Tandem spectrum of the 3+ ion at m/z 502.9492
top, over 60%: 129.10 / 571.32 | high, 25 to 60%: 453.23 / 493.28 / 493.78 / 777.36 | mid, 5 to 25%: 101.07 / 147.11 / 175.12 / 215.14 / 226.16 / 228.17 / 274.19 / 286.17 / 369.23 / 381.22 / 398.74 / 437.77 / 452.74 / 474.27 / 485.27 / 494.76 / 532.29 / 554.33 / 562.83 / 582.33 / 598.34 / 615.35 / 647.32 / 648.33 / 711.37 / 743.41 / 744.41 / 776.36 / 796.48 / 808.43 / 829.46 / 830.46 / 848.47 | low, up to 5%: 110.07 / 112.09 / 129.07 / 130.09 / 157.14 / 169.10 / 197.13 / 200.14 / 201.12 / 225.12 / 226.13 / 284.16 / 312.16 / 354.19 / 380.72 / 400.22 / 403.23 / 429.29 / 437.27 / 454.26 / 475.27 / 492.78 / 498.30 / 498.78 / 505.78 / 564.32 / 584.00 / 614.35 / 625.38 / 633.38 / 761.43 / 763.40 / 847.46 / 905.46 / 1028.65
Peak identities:
175.12	y1
274.19	y2
403.23	y3
474.27	y4
571.32	y5
286.17	y5++
796.48	y7
398.74	y7++
498.78	y9++
562.83	y10++
598.34	y11++
312.16	b3
582.33	b6
711.37	b7
808.43	b8
454.26	y8-H2O++
493.28	b5-H2O
564.32	b6-H2O
284.16	a3
554.33	a6
400.22	int(AKAE)
112.09	Imm-R-NH3
Likeliest peptide: [-18.0106]-ESIAKAEPKPAEVR, likely, 65%
Measured neutral mass: 1505.826 Da

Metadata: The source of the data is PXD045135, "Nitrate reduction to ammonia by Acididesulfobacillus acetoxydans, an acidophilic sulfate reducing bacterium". Biological source: Acididesulfobacillus acetoxydans. The sample: strain: DSM 29876; material: cells; medium: anoxic basal medium with glycerol and yeast extract; time: mid-exponential phase; treatment: nitrate as electron acceptor (20 mM nitrate). The peptides come from proteins digested with trypsin. How were the spectra acquired? On Orbitrap Exploris 480, using HCD.